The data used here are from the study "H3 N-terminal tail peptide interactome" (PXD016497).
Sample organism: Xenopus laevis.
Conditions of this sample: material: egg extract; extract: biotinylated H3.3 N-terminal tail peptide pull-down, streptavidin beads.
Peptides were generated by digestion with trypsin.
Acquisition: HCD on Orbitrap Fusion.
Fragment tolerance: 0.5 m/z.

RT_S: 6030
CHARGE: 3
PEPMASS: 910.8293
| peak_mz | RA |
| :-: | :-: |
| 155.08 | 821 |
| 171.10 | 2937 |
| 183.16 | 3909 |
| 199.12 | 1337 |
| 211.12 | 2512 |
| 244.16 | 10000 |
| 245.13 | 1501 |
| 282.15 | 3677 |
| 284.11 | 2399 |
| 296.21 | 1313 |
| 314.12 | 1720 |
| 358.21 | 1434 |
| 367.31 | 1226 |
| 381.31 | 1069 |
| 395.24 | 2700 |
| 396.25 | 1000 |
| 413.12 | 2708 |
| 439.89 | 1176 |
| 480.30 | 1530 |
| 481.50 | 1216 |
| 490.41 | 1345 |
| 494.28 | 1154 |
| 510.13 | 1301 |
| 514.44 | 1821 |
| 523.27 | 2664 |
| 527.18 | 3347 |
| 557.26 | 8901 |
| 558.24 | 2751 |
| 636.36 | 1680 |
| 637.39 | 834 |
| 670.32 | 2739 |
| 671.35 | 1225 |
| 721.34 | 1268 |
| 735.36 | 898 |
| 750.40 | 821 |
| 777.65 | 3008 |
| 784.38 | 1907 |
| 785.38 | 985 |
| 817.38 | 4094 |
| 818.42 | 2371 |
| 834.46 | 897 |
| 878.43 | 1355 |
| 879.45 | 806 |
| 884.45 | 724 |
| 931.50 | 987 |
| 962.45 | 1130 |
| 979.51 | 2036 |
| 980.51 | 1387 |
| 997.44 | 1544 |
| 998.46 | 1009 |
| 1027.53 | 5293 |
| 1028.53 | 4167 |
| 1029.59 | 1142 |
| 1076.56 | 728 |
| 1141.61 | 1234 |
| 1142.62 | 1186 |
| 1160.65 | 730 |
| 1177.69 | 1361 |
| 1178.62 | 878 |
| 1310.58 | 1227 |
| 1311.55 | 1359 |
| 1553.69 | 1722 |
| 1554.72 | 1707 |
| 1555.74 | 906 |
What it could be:
#1 VVPIAIQLNQTPGEENPIFLPTDPK, 0.99
Modifications: none
Elemental formula: C125H200N30O38
Explained intensity: 51%
Bonds covered: 13 of 24
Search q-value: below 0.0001
Precursor neutral mass: 2729.466 Da
Stretches of unproven order: I4-A5, I6-Q7, N9-Q10, P12-E15, P17-I18, P21-D23, P24-K25
Assignments: 244.16 y2 | 557.26 y5 | 1027.53 y9 | 1028.53 y9 isotope | 817.38 y7 | 777.65 y14++ | 171.10 a2 | 558.24 y5 isotope | 670.32 y6 | 818.42 y7 isotope | 514.44 y9++ | 1553.69 y14 | 1554.72 y14 isotope | 480.30 b5 | 1177.69 b11 | 199.12 b2 | 296.21 b3 | 721.34 b7 | 1141.61 y10 | 671.35 y6 isotope | 931.50 b9-NH3 | 834.46 b8 | 1178.62 b11 isotope | 1160.65 b11-NH3 | 1076.56 b10